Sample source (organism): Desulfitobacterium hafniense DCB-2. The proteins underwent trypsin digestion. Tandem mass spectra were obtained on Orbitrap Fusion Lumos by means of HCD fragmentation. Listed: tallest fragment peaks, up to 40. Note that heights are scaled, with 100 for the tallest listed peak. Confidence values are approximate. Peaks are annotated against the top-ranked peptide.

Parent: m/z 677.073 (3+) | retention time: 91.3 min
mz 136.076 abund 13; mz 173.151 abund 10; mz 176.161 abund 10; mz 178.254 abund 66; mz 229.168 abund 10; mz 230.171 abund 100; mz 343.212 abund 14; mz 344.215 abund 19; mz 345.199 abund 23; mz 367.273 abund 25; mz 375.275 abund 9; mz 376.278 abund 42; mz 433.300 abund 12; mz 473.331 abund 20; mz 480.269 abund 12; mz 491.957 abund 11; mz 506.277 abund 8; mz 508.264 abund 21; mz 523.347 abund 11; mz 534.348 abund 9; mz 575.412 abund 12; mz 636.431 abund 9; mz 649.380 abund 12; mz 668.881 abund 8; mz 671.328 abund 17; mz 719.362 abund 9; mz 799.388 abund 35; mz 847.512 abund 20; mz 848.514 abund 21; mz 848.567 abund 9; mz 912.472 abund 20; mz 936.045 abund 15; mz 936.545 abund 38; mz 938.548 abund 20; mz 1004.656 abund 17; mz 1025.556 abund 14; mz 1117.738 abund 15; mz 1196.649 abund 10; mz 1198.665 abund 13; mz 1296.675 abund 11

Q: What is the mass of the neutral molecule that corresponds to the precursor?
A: In daltons, 2028.197, from (m/z − 1.00728) × 3.

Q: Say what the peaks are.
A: 376.278 = y1; 367.273 = y2²⁺; 848.567 = y3; 1004.656 = y5; 1117.738 = y6; 345.199 = b1; 508.264 = b2; 671.328 = b3; 799.388 = b4; 912.472 = b5; 1025.556 = b6; 1296.675 = b9; 480.269 = a2; 136.076 = immonium Y; 230.171 = intact tag

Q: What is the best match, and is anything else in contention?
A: [TMT6plex]-DYYQILGVDK[TMT6plex]K[TMT6plex] (99%)

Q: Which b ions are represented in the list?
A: b1, b2, b3, b4, b5, b6 and b9.